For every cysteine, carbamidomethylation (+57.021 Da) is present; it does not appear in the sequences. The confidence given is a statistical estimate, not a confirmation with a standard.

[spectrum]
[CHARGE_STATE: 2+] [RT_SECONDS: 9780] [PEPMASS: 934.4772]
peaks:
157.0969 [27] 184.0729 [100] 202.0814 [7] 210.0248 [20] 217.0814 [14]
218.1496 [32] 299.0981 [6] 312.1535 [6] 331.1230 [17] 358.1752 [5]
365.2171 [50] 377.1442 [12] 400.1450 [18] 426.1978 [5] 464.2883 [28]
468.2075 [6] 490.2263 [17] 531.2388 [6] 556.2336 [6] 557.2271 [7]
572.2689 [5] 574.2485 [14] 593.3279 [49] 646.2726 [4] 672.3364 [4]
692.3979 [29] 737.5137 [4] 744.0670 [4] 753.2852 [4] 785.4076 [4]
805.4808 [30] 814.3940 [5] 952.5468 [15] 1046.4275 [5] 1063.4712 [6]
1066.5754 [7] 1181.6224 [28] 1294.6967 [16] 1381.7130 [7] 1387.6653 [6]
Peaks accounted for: 218.1496 = y2 | 365.2171 = y3 | 464.2883 = y4 | 593.3279 = y5 | 692.3979 = y6 | 805.4808 = y7 | 952.5468 = y8 | 1066.5754 = y9 | 1181.6224 = y10 | 1294.6967 = y11 | 1381.7130 = y12 | 157.0969 = b1 | 574.2485 = b5 | 1063.4712 = b9 | 556.2336 = b5-H2O | 557.2271 = b5-NH3 | 1046.4275 = b9-NH3 | 184.0729 = internal NS-H2O | 202.0814 = internal NS | 217.0814 = internal TD | 331.1230 = internal TDN | 377.1442 = internal DNF | 490.2263 = internal LDNF
Top candidate: [+43.0058]-LTDNSLDNFLVEVFAK [75%]
Observed mass: 1866.940 Da

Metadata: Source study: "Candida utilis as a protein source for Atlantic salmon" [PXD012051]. organism=Salmo salar. The enzyme used for digestion was trypsin. The peptides were measured on Q Exactive.